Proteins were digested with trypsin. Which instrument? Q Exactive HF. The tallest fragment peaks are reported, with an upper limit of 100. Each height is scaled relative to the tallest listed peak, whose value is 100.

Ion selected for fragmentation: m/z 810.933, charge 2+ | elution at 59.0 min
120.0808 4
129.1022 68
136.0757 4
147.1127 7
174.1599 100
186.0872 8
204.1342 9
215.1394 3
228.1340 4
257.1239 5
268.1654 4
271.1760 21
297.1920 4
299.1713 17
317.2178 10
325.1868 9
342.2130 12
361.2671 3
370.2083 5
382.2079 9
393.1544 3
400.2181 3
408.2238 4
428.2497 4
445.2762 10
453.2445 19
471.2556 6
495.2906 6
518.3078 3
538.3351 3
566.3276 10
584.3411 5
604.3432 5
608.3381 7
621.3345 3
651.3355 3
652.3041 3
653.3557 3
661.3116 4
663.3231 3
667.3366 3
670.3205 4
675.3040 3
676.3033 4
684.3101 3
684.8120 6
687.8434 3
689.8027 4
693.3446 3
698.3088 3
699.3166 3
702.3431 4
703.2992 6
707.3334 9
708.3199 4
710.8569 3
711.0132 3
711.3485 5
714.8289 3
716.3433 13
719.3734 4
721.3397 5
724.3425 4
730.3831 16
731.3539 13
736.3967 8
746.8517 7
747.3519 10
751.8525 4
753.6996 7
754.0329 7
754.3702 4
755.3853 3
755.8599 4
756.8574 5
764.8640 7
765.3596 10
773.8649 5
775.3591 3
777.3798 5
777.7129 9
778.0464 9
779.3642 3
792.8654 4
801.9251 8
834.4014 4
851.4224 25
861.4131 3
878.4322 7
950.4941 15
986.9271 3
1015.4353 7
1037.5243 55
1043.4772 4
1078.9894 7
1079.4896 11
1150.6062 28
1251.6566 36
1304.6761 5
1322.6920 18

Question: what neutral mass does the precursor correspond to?
M = (m/z − 1.00728) × 2 = 1619.851 Da.

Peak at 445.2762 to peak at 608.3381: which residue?
The residue matching the gap of 163.0619 is tyrosine (Y), residue mass 163.0633.

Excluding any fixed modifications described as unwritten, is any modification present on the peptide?
No modifications to list.

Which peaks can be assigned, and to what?
147.1127 (y1+ +K), 204.1342 (y2+ +G), 317.2178 (y3+ +L), 445.2762 (y4+ +Q), 608.3381 (y5+ +Y), 736.3967 (y6+ +Q), 851.4224 (y7+ +D), 950.4941 (y8+ +V), 1037.5243 (y9+ +S), 1150.6062 (y10+ +L), 1251.6566 (y11+ +T), 1322.6920 (y12+ +A), 186.0872 (b3+ +AGG), 299.1713 (b4+ +L), 370.2083 (b5+ +A), 471.2556 (b6+ +T), 584.3411 (b7+ +L), 129.1022 (y1-H2O+), 428.2497 (y4-NH3+), 719.3734 (y6-NH3+), 834.4014 (y7-NH3+), 1304.6761 (y12-H2O+), 453.2445 (b6-H2O+), 566.3276 (b7-H2O+), 653.3557 (b8-H2O+), 271.1760 (a4+), 342.2130 (a5+), 801.9251 (precursor-H2O++), 228.1340 (int GGL), 136.0757 (Y immonium)

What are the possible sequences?
AGGLATLSVDQYQLGK 99%

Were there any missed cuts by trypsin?
There are none.

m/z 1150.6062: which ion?
Assignment for m/z 1150.6062: y10+, i.e. the last 10 residues (LSVDQYQLGK), charge 1+.

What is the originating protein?
ABC transporter substrate-binding protein (D6U17_07900, A0AB37RI28, Lactiplantibacillus pentosus), residues 263 to 278 (not unique: other genes encoding it, 4).